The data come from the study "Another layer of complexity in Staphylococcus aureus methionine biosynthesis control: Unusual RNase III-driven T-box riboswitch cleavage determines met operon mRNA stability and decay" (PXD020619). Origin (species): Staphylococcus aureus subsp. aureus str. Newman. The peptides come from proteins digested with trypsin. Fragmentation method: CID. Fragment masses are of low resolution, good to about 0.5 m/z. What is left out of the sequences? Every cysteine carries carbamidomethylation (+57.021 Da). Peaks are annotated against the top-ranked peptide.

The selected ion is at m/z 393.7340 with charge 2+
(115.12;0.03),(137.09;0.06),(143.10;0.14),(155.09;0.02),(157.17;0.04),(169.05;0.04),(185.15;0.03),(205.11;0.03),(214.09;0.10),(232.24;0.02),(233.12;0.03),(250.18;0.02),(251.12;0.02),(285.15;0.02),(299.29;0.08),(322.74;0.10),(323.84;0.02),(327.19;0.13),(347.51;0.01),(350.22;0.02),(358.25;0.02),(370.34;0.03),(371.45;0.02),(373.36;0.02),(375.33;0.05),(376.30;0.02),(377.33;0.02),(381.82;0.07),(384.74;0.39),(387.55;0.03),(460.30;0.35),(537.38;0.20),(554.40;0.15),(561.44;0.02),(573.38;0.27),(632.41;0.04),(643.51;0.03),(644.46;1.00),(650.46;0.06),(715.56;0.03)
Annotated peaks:
* 155.09 = y1 +K[+8.0142]
* 460.30 = y4 +AYA
* 573.38 = y5 +I
* 644.46 = y6 +A
* 322.74 = y6++
* 715.56 = y7 +A
* 358.25 = y7++
* 143.10 = b2 +AA
* 214.09 = b3 +A
* 327.19 = b4 +I
* 632.41 = b7 +AYA
* 137.09 = y1-H2O
* 115.12 = a2
* 299.29 = a4
* 370.34 = a5
* 384.74 = precursor-H2O++
Best match: AAAIAYAK[+8.0142] (very high)
Modified residues: a heavy SILAC label on K8
Molecular formula: C30[13C]6H59N7[15N]2O10
Precursor error: +1.0 ppm
Explained intensity: 74%
Bonds covered: 5 of 7
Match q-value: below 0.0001
Taxon: Staphylococcus aureus